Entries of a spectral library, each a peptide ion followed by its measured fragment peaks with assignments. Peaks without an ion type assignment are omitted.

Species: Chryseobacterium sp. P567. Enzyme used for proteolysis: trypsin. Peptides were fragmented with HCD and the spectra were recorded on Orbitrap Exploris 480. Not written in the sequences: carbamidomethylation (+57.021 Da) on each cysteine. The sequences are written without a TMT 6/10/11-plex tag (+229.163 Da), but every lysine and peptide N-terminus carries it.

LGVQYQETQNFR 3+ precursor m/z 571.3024
mass=136.076;height=100 Imm-Y
mass=627.403;height=88 b4+
mass=499.344;height=77 b3+
mass=794.378;height=45 y6+
mass=400.276;height=43 b2+
mass=665.337;height=37 y5+
mass=922.437;height=19 y7+
mass=471.349;height=19 a3+
mass=905.411;height=18 y7-NH3+
mass=790.465;height=14 b5+
mass=175.119;height=13 y1+
mass=564.289;height=12 y4+
mass=599.408;height=12 a4+
mass=436.231;height=11 y3+
mass=1085.500;height=11 y8+
mass=230.170;height=10 whole tag
mass=776.369;height=10 y6-H2O+
mass=343.255;height=9 b1+
mass=292.129;height=8 int(QY)
mass=762.471;height=7 a5+
mass=322.188;height=6 y2+
mass=547.263;height=6 y4-NH3+
mass=120.081;height=5 Imm-F
mass=230.114;height=5 int(TQ)
mass=315.259;height=4 a1+
mass=419.204;height=4 y3-NH3+
mass=904.427;height=4 y7-H2O+
mass=452.718;height=4 y7-H2O++
mass=918.525;height=4 b6+
Chance of being right: 0.99

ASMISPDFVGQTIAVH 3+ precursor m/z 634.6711
mass=120.081;height=100 Imm-F
mass=719.395;height=76 b5+
mass=156.077;height=73 y1+
mass=931.474;height=72 b7+
mass=519.279;height=68 b3+
mass=632.363;height=61 b4+
mass=213.087;height=59 int(PD)
mass=725.393;height=27 y7+
mass=326.183;height=22 y3+
mass=255.145;height=22 y2+
mass=388.239;height=21 b2+
mass=110.071;height=20 Imm-H
mass=360.156;height=16 int(PDF)
mass=300.119;height=15 int(SPD)
mass=701.385;height=14 b5-H2O+
mass=1078.543;height=14 b8+
mass=491.285;height=13 a3+
mass=185.092;height=13 int(SP)
mass=604.369;height=11 a4+
mass=301.207;height=9 b1+
mass=230.170;height=8 whole tag
mass=540.314;height=8 y5+
mass=286.176;height=8 int(TIA)
mass=269.125;height=8 int(GQT-H2O)
mass=287.135;height=7 int(GQT)
mass=691.401;height=7 a5+
mass=824.461;height=7 y8+
mass=439.267;height=6 y4+
mass=186.087;height=6 int(GQ)
mass=1050.545;height=5 a8+
Chance of being right: 0.99

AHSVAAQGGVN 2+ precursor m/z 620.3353
mass=348.206;height=100 b5++
mass=695.403;height=59 b5+
mass=476.264;height=52 b8++
mass=766.440;height=49 b6+
mass=624.366;height=46 b4+
mass=133.061;height=45 y1+
mass=383.724;height=36 b6++
mass=525.298;height=34 b3+
mass=447.753;height=28 b7++
mass=504.775;height=27 b9++
mass=1008.542;height=17 b9+
mass=894.496;height=16 b7+
mass=438.266;height=16 b2+
mass=496.261;height=13 b9-NH3++
mass=596.371;height=12 a4+
mass=467.753;height=10 b8-NH3++
mass=232.129;height=10 y2+
mass=214.118;height=10 y2-H2O+
mass=301.208;height=9 b1+
mass=243.108;height=9 int(QGG)
mass=186.087;height=8 int(QG)
mass=606.356;height=7 b4-H2O+
mass=467.257;height=7 b8-H2O++
mass=507.286;height=7 b3-H2O+
mass=738.445;height=7 a6+
mass=951.519;height=6 b8+
mass=667.410;height=5 a5+
mass=230.170;height=5 whole tag
Chance of being right: 0.99